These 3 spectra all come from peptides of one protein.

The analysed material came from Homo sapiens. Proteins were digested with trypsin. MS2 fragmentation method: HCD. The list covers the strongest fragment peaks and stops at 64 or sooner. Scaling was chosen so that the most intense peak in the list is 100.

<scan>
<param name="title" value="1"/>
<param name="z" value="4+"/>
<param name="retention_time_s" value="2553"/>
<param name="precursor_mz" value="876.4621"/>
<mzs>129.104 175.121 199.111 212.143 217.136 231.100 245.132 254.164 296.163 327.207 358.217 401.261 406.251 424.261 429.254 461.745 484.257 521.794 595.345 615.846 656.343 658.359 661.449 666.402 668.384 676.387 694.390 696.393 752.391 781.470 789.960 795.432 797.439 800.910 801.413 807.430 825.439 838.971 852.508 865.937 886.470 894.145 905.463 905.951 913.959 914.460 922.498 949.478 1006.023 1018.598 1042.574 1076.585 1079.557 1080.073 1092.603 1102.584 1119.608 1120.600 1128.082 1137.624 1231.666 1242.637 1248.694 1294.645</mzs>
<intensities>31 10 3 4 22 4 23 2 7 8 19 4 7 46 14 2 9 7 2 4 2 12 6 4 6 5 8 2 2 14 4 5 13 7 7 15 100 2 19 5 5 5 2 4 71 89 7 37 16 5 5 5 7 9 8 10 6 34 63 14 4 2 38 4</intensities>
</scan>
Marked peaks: y1 = 175.12; internal TP = 199.11; internal PF-28 = 217.14; b2 = 231.10; internal PF = 245.13; internal PR = 254.16; internal PPT = 296.16; internal PTK = 327.21; internal PFL = 358.22; internal PPTK = 424.26; internal PFLA = 429.25; b8^2 = 461.75; b4 = 484.26; y9^2 = 521.79; internal PRPLM = 595.35; b11-18^2 = 615.85; y12^2 = 656.34; y6 = 658.36; a6 = 666.40; internal PPTKPF = 668.38; b6-18 = 676.39; b6 = 694.39; y21^3 = 752.39; a7 = 797.44; y15^2 = 800.91; y15^2 isotope = 801.41; b7-18 = 807.43; b7 = 825.44; b15^2 = 838.97; y8 = 886.47; b8-17 = 905.46; y17^2 = 913.96; y17^2 isotope = 914.46; b8 = 922.50; y18^2 = 949.48; y19^2 = 1006.02; y9 = 1042.57; y20^2 = 1079.56; a10 = 1092.60; b10-18 = 1102.58; b10 = 1120.60; y21^2 = 1128.08; b11-17 = 1231.67; b11 = 1248.69; y12-17 = 1294.65
Top hit: ETPRPLMPPTKPFLAPETTSPGDRVETPVGER - almost certain, 99%

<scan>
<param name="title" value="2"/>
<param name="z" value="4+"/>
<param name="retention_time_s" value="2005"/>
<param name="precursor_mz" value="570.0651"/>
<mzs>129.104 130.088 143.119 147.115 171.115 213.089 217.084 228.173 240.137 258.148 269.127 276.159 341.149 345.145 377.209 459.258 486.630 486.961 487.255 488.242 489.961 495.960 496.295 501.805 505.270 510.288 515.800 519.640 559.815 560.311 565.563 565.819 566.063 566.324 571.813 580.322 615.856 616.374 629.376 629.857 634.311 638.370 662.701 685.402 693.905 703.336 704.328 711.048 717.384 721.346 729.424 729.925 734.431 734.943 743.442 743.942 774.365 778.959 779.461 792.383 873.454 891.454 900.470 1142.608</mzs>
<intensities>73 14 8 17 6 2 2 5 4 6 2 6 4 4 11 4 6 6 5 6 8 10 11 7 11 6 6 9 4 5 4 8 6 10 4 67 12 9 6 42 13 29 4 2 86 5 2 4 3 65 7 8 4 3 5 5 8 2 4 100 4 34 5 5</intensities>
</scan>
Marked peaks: y1-18 = 129.10; y1-17 = 130.09; internal VA-28 = 143.12; y1 = 147.12; internal VA = 171.12; internal SE = 217.08; internal VK = 228.17; y2-18 = 258.15; b2-17 = 269.13; y2 = 276.16; internal SEQ = 345.15; y3 = 377.21; b7^2 = 459.26; y4-18 = 487.26; y4-17 = 488.24; b12^3 = 495.96; b12^3 isotope = 496.30; y4 = 505.27; b8^2 = 515.80; b13^3 = 519.64; y10^2 = 559.82; parent-18^4 = 565.56; parent-18^4 isotope = 565.82; b9-17^2 = 571.81; b9^2 = 580.32; b10^2 = 629.86; y5 = 634.31; b11^2 = 693.91; y6-18 = 703.34; b18^3 = 711.05; y6 = 721.35; b12-18^2 = 734.43; b12^2 = 743.44; b12^2 isotope = 743.94; b13^2 = 778.96; b13^2 isotope = 779.46; y7 = 792.38; y8 = 891.45; b9-17 = 1142.61
Top hit: ERLYRAQLEVKVASEQTEK - almost certain, 99%

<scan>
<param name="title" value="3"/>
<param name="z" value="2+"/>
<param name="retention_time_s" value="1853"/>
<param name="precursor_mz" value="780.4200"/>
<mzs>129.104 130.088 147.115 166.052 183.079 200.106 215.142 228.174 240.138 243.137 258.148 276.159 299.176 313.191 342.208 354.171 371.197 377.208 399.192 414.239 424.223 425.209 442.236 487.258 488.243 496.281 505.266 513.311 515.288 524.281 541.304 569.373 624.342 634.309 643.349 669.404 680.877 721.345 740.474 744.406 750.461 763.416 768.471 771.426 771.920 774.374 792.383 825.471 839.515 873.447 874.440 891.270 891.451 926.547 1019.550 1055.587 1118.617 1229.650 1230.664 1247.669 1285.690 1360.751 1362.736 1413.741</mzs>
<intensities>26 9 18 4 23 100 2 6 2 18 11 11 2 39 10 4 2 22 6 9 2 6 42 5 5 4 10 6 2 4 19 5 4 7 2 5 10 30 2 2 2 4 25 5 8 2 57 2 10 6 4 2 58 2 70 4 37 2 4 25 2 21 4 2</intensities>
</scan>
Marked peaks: y1-18 = 129.10; y1-17 = 130.09; y1 = 147.12; b2-17 = 183.08; b2 = 200.11; internal LE-28 = 215.14; internal VK = 228.17; internal LE = 243.14; y2-18 = 258.15; y2 = 276.16; b3 = 313.19; internal LEV = 342.21; internal QLE = 371.20; y3 = 377.21; a4 = 414.24; b4-18 = 424.22; b4-17 = 425.21; b4 = 442.24; y4-18 = 487.26; y4-17 = 488.24; y4 = 505.27; a5 = 513.31; b5-17 = 524.28; b5 = 541.30; y5 = 634.31; b6 = 669.40; y12^2 = 680.88; y6 = 721.35; a7 = 740.47; b7-18 = 750.46; b7 = 768.47; parent-18^2 = 771.43; parent-17^2 = 771.92; y7-18 = 774.37; y7 = 792.38; b8 = 839.52; y8-18 = 873.45; y8 = 891.45; b9 = 926.55; y9 = 1019.55; b10 = 1055.59; y10 = 1118.62; y11-18 = 1229.65; y11 = 1247.67; y12 = 1360.75; b13 = 1413.74
Top hit: AQLEVKVASEQTEK - almost certain, 99%

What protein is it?
Pleckstrin homology domain-containing family O member 2 (PLEKHO2, Q8TD55).

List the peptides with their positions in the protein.
ETPRPLMPPTKPFLAPETTSPGDRVETPVGER (198-229), ERLYRAQLEVKVASEQTEK (407-425), AQLEVKVASEQTEK (412-425).

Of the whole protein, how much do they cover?
That is 51 of 490 residues, so 10%.